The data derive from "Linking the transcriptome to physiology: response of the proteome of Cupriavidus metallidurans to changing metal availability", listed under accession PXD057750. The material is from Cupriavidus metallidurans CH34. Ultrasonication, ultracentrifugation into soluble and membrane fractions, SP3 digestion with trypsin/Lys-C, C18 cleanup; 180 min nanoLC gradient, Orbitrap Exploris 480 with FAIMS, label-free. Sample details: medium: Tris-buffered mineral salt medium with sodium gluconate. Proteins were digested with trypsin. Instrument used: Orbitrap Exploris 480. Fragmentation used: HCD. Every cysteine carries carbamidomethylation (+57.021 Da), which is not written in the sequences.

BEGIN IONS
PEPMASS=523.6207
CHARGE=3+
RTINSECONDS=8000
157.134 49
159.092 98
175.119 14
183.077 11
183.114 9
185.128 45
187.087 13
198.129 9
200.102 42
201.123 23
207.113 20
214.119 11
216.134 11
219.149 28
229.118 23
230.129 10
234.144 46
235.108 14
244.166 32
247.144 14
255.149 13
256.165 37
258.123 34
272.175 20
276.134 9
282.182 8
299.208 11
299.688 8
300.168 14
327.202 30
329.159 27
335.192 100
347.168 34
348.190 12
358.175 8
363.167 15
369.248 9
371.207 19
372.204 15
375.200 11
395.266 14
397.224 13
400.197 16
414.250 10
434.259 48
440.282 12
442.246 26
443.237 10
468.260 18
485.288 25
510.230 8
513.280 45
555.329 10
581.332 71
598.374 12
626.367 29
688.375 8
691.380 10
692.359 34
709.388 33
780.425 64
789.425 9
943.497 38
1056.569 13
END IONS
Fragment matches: 234.144 y2 +SK, 335.192 y3 +T, 434.259 y4 +V, 581.332 y5 +F, 709.388 y6 +Q, 780.425 y7 +A, 943.497 y8 +Y, 1056.569 y9 +L, 185.128 b2 +LA, 256.165 b3 +A, 327.202 b4 +A, 513.280 b5 +W, 626.367 b6 +L, 789.425 b7 +Y, 216.134 y2-18, 159.092 y3-18^2+, 691.380 y6-18, 692.359 y6-17, 157.134 a2, 299.208 a4, 485.288 a5, 598.374 a6, 183.114 internal-VT-18, 200.102 internal-AQ, 201.123 internal-VT, 207.113 internal-YA-28, 214.119 internal-AAA, 219.149 internal-FV-28, 230.129 internal-AW-28, 235.108 internal-YA, 247.144 internal-FV, 258.123 internal-AW, 272.175 internal-WL-28, 276.134 internal-QF, 300.168 internal-WL, 329.159 internal-AAW, 347.168 internal-AQF, 348.190 internal-LYA, 363.167 internal-YAQ, 371.207 internal-AWL, 375.200 internal-QFV, 400.197 internal-AAAW, 442.246 internal-AAWL
Best candidate: LAAAWLYAQFVTSK
Probability: 0.99
Bonds covered: 11 of 13
Taxon: Cupriavidus metallidurans
Precursor neutral mass: 1567.840 Da
Residues whose order the peaks leave open: L1-A2, S13-K14